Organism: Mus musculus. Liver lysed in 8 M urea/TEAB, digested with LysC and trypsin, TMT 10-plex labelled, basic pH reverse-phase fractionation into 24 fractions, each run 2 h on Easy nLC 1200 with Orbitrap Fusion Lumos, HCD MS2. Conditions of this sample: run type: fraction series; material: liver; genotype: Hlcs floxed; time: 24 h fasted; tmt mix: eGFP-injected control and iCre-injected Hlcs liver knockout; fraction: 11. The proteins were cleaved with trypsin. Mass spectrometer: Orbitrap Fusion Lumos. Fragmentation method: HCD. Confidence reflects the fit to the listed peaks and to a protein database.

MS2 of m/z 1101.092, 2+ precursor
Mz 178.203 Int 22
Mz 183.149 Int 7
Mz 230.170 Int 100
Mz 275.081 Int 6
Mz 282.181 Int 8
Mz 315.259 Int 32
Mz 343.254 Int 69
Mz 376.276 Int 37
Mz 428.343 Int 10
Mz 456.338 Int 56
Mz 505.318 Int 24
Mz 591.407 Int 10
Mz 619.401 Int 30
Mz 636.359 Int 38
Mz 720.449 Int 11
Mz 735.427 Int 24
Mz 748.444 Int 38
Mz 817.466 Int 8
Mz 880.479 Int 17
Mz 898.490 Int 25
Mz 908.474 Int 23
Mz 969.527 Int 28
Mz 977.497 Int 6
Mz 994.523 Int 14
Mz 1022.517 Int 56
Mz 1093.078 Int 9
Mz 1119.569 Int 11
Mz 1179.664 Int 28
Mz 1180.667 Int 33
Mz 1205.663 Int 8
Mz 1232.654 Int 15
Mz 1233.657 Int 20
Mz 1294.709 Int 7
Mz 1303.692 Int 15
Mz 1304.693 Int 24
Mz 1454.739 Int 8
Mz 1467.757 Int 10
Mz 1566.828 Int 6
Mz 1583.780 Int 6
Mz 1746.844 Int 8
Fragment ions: {"376.276": "y1", "505.318": "y2", "636.359": "y3", "735.427": "y4", "898.490": "y5", "969.527": "y6", "1179.664": "y8", "343.254": "b1", "456.338": "b2", "619.401": "b3", "748.444": "b4", "908.474": "b5", "1022.517": "b6", "1119.569": "b7", "1232.654": "b8", "1303.692": "b9", "880.479": "y5-H2O", "315.259": "a1", "428.343": "a2", "591.407": "a3", "720.449": "a4", "994.523": "a6", "275.081": "internal C[+57.0215]N", "282.181": "internal PIA", "230.170": "whole tag", "1180.667": "y8+i", "1233.657": "b8+i"}
Call: [+229.1629]-LLYEC[+57.0215]NPIAYVMEK[+229.1629]
How sure: 99%
Modified residues: a TMT 6/10/11-plex tag on the N-terminus, carbamidomethylation on C5 and a TMT 6/10/11-plex tag on K14; Chemical formula: C95[13C]8H163N19[15N]2O27S2; Monoisotopic mass: 2200.1678 Da; Share of listed intensity explained: 86%; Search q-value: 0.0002; Residues the ladder does not order: none